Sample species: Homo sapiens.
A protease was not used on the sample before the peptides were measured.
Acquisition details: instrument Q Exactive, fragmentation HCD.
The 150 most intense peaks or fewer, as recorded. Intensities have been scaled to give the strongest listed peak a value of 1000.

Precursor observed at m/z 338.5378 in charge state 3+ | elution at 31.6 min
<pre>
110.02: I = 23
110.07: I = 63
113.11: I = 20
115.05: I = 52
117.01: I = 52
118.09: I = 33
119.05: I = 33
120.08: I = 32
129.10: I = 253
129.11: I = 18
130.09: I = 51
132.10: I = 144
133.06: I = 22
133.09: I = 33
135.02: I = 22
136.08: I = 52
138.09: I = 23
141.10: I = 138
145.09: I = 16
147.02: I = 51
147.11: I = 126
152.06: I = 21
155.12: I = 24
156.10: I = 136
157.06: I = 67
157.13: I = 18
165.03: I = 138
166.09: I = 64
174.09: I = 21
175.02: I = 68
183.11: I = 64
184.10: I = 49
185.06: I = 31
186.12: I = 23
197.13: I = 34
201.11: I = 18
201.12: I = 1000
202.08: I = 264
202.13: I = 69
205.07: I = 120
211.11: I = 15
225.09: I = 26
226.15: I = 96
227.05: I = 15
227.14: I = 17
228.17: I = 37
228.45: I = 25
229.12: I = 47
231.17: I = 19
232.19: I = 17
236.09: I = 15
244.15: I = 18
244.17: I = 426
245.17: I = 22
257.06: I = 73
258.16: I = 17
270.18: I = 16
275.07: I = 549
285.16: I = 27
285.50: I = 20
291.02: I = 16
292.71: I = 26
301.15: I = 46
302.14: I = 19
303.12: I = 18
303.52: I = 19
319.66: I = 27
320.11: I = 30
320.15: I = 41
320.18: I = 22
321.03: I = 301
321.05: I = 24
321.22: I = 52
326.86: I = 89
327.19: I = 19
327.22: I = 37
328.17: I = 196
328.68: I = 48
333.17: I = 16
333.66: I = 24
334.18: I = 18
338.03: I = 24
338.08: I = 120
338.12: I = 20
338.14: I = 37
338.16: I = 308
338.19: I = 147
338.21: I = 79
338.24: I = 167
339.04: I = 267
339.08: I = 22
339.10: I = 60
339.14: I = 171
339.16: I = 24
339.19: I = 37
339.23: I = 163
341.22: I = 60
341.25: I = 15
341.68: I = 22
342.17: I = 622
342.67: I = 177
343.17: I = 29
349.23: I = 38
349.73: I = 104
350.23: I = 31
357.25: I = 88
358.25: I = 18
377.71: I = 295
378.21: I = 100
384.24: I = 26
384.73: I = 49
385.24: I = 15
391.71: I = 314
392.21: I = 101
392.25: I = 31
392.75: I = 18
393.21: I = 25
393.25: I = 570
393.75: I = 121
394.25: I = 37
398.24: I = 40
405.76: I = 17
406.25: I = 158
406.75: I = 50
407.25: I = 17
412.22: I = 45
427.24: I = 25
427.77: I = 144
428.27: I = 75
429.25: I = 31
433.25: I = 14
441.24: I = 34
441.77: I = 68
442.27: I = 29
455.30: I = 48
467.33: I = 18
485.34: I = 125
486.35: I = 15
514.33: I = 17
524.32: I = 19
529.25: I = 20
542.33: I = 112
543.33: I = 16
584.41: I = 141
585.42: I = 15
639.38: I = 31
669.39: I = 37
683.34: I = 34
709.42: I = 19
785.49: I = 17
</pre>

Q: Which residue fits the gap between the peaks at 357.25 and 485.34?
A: gap=128.09; residue=lysine (K); residue mass=128.09

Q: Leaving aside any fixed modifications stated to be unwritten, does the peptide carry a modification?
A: None to report.

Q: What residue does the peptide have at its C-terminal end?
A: Lysine (K).

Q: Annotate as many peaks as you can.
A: 129.10 y1-H2O, 130.09 y1-NH3, 147.11 y1, 201.12 a2, 202.13 a2 M+1, 211.11 b2-H2O, 226.15 y2-H2O, 227.14 y2-NH3, 229.12 b2, 244.17 y2, 245.17 y2 M+1, 292.71 y5++, 301.15 internal-SNV, 341.22 y6-NH3++, 341.25 internal-VKI, 349.73 y6++, 350.23 y6++ M+1, 357.25 y3, 358.25 y3 M+1, 384.24 y7-H2O++, 384.73 y7-NH3++, 385.24 y7-NH3++ M+1, 393.25 y7++, 393.75 y7++ M+1, 394.25 y7++ M+2, 429.25 internal-SNVK, 455.30 internal-NVKI, 467.33 y4-H2O, 485.34 y4, 486.35 y4 M+1, 584.41 y5, 585.42 y5 M+1, 785.49 y7

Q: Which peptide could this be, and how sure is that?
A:
* DISNVKIPK (high, 99%)